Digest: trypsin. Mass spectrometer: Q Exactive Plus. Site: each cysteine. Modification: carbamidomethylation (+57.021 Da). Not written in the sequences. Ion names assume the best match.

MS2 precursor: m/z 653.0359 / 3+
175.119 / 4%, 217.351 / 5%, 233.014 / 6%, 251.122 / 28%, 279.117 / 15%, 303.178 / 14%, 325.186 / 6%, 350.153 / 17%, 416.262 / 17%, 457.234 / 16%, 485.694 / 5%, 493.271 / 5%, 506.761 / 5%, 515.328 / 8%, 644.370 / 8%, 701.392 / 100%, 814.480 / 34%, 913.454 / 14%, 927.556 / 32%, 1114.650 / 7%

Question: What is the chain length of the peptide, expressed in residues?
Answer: A total of 19 residues.

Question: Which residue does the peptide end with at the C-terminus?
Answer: That is arginine (R).

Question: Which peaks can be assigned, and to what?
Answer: 175.119 [y1 +R], 303.178 [y3 +GA], 416.262 [y4 +I], 515.328 [y5 +V], 644.370 [y6 +E], 701.392 [y7 +G], 814.480 [y8 +L], 927.556 [y9 +L], 279.117 [b2 +MF], 350.153 [b3 +A], 913.454 [b9-18], 251.122 [a2], 325.186 [int PNL]

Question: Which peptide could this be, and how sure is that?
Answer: MFAVAPNLSVLLGEVIGAR [near certain]

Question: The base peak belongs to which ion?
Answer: You are looking at y7 at m/z 701.392, which corresponds to the last 7 residues (GEVIGAR), charge 1+.

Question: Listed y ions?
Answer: y1, y3, y4, y5, y6, y7, y8 and y9.

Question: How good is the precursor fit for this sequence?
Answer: The calculated m/z equals 653.0362; accordingly, the error equals -0.4 ppm.

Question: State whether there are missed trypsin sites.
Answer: No missed cleavages.